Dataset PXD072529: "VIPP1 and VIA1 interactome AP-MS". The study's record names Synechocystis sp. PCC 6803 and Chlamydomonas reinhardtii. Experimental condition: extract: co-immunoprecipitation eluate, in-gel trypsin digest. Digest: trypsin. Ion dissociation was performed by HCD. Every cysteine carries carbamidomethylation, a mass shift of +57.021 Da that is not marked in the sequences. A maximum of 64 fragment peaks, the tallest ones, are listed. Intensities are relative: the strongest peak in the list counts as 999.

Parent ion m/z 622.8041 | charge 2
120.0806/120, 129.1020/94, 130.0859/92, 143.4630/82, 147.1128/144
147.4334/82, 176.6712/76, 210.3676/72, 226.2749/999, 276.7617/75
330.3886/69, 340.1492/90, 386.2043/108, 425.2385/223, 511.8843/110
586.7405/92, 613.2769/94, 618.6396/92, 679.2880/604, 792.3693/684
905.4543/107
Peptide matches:
- [Gln->pyro-Glu]-QDLIISNSEDK [90%]
Formula: C52H85N13O22 | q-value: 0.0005 | Source protein: Coatomer subunit alpha (CHLRE_13g565850v5, A0A2K3CZA0) | Organism: Chlamydomonas reinhardtii | Neutral mass: 1243.594 Da | Residues whose order the peaks leave open: Q1-L3, S6-D10
Matched peaks: 147.1128 = y1; 679.2880 = y6; 792.3693 = y7; 905.4543 = y8; 340.1492 = b3; 129.1020 = y1-H2O; 130.0859 = y1-NH3